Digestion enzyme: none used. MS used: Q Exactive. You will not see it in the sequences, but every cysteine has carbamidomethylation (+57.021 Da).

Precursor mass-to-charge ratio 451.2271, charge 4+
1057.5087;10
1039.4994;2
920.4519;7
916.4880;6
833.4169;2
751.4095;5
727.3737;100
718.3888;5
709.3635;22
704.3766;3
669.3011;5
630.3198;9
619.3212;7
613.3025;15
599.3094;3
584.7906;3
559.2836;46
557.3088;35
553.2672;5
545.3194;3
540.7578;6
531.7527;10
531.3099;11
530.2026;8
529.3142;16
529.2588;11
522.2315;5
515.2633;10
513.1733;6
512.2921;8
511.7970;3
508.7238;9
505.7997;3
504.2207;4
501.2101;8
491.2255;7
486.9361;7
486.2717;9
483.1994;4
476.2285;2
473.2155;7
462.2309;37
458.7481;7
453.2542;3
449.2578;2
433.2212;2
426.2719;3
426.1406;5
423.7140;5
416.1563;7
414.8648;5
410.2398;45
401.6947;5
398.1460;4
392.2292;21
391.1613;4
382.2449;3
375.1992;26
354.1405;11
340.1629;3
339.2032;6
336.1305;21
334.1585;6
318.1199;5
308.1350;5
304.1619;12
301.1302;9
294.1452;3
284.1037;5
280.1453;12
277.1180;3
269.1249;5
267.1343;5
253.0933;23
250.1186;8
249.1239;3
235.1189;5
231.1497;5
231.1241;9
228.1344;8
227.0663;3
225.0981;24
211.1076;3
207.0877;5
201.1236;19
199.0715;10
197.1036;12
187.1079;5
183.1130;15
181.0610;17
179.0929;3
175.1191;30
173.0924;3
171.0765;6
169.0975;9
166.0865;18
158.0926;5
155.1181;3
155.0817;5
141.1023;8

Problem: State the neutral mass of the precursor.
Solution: 1800.879 Da, obtained as 4 × (m/z − 1.00728).

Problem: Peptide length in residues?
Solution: The peptide has 16 residues.

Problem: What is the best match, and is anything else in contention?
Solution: EVKAFFESHPAPSAER
Certainty: 0.99
Competing matches: none in contention

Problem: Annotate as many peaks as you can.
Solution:
141.10: internal PA-CO
158.09: y1-NH3
169.10: internal PA
175.12: y1
197.10: internal SH-CO
201.12: a2
207.09: internal SH-H2O
211.11: b2-H2O
225.10: internal SH
235.12: internal HP
249.12: internal FE-CO
277.12: internal FE
280.15: y5++
304.16: y2
336.13: internal ESH-H2O
339.20: b3-H2O
354.14: internal ESH
375.20: y3
410.24: b4-H2O
423.71: y8-H2O++
462.23: y4
501.21: internal FESH
529.26: b9-H2O++
531.75: y10-H2O++
540.76: y10++
557.31: b5-H2O
559.28: y5
630.32: y6
704.38: b6-H2O
709.36: y7-H2O
727.37: y7
833.42: b7-H2O
920.45: b8-H2O
1057.51: b9-H2O

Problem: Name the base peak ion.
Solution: The signal at m/z 727.3737 is annotated y7: the last 7 residues (PAPSAER), charge 1+.

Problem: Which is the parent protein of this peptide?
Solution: Puromycin-sensitive aminopeptidase (Npepps, Q11011, Mus musculus), residues 868 to 883.